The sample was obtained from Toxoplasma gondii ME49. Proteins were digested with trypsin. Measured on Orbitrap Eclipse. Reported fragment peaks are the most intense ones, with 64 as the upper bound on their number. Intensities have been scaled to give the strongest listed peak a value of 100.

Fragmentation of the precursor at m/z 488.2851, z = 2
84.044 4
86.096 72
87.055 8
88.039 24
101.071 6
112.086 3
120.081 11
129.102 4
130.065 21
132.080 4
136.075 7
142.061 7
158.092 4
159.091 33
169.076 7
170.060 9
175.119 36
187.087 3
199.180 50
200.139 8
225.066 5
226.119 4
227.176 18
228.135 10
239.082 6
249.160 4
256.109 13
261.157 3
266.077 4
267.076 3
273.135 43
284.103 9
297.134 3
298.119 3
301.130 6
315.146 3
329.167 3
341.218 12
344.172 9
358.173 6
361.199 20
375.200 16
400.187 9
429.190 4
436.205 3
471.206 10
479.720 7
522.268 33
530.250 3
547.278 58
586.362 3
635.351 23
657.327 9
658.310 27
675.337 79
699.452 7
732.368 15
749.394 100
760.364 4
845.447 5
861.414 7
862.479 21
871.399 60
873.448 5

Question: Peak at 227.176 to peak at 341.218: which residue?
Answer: The two peaks differ by 114.042; this matches asparagine (N), residue mass 114.043.

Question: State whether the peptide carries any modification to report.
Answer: No reportable modification.

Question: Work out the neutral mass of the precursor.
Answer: Result 974.556 Da; calc: (m/z − 1.00728) × 2.

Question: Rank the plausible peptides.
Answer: LLNLFAER
Certainty: secure, 99%
Other possibilities: none

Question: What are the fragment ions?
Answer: 175.119 y1+, 375.200 y3+, 522.268 y4+, 635.351 y5+, 749.394 y6+, 862.479 y7+, 227.176 b2+, 341.218 b3+, 158.092 y1-NH3+, 358.173 y3-NH3+, 732.368 y6-NH3+, 845.447 y7-NH3+, 199.180 a2+, 200.139 int(LN-CO), 228.135 int(LN), 261.157 int(LF), 84.044 immonium E-H2O, 86.096 immonium L/I, 87.055 immonium N, 112.086 immonium R-NH3, 120.081 immonium F

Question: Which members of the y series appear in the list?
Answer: y1, y3, y4, y5, y6 and y7.